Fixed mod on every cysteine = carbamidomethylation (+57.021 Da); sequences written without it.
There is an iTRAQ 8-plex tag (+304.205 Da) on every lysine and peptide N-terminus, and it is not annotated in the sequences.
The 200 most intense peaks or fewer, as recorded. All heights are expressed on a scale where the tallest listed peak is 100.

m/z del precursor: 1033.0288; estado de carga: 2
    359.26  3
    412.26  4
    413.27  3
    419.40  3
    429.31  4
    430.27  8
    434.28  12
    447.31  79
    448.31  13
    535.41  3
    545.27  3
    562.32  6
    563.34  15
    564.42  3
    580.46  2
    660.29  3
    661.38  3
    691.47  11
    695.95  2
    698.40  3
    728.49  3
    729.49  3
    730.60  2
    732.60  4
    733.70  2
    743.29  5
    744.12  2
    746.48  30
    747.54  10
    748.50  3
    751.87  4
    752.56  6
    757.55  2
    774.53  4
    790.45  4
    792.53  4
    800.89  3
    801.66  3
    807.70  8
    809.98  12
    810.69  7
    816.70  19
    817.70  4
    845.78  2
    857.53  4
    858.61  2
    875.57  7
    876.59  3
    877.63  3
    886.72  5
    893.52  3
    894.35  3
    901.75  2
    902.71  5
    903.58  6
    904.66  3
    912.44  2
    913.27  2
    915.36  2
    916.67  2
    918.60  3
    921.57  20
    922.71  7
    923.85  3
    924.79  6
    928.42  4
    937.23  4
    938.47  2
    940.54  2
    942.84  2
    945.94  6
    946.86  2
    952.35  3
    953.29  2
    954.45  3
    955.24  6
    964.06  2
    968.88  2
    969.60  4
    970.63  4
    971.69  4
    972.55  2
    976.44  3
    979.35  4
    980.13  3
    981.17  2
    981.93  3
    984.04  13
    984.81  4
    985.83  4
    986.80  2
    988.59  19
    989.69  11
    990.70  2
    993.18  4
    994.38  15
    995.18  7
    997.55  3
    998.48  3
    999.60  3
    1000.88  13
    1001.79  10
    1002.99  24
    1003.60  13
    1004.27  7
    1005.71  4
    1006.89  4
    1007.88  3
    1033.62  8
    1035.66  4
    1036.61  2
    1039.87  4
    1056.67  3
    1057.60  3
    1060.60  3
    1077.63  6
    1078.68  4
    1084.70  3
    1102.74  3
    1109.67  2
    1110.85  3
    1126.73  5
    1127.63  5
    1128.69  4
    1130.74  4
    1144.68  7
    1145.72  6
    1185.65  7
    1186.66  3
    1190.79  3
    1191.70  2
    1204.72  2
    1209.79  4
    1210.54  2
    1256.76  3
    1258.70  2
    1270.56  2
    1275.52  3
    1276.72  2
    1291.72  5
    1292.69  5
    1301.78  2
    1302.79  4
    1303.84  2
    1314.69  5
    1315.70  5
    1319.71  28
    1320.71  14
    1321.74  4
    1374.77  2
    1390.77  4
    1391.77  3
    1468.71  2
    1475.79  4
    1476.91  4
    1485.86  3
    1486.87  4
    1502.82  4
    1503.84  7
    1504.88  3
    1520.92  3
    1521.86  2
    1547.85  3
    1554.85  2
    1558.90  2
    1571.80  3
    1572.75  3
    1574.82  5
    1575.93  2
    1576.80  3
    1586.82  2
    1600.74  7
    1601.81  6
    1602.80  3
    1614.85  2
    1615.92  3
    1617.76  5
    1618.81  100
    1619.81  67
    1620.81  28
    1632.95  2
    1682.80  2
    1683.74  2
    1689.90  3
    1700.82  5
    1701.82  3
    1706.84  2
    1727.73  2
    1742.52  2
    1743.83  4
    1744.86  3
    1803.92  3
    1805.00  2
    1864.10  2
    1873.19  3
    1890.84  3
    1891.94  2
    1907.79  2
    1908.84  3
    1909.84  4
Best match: EEQTERLEALDANSR (firm)
Modified residues: only the fixed ones; Molecular formula: C77[13C]7H141N26[15N]O33; Bonds covered: 13 of 14; Neutral mass: 2064.043 Da; Residues the ladder does not order: S14-R15
Ions assigned: 359.26 [y(3)-NH3] | 430.27 [y(4)-NH3] | 434.28 [b(1)] | 447.31 [y(4)] | 448.31 [y(4) iso1] | 535.41 [a(2)] | 562.32 [y(5)] | 563.34 [b(2)] | 564.42 [b(2) iso1] | 691.47 [b(3)] | 746.48 [y(7)] | 747.54 [y(7) iso1] | 774.53 [b(4)-H2O] | 792.53 [b(4)] | 809.98 [b(11)^2+] | 816.70 [y(14)^2+] | 875.57 [y(8)] | 876.59 [y(8) iso1] | 893.52 [a(5)] | 903.58 [b(5)-H2O] | 904.66 [b(5)-H2O iso1] | 921.57 [b(5)] | 922.71 [b(5) iso1] | 988.59 [y(9)] | 989.69 [y(9) iso1] | 1060.60 [b(6)-NH3] | 1077.63 [b(6)] | 1078.68 [b(6) iso1] | 1127.63 [y(10)-NH3] | 1128.69 [y(10)-NH3 iso1] | 1144.68 [y(10)] | 1145.72 [y(10) iso1] | 1190.79 [b(7)] | 1191.70 [b(7) iso1] | 1301.78 [b(8)-H2O] | 1319.71 [b(8)] | 1320.71 [b(8) iso1] | 1374.77 [y(12)] | 1390.77 [b(9)] | 1391.77 [b(9) iso1] | 1486.87 [b(10)-NH3] | 1502.82 [y(13)] | 1503.84 [b(10)] | 1504.88 [b(10) iso1] | 1614.85 [y(14)-NH3] | 1618.81 [b(11)] | 1619.81 [b(11) iso1] | 1689.90 [b(12)] | 1803.92 [b(13)] | 1805.00 [b(13) iso1]

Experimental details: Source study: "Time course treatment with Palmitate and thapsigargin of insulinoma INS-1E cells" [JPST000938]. Species sampled: Rattus rattus. Sample details: material: INS-1E insulinoma cells; strain: INS-1E. Enzyme used for proteolysis: trypsin. Fragmentation: CID; instrument: LTQ Orbitrap Velos. Low-resolution MS/MS; allow 0.5 m/z on fragment masses.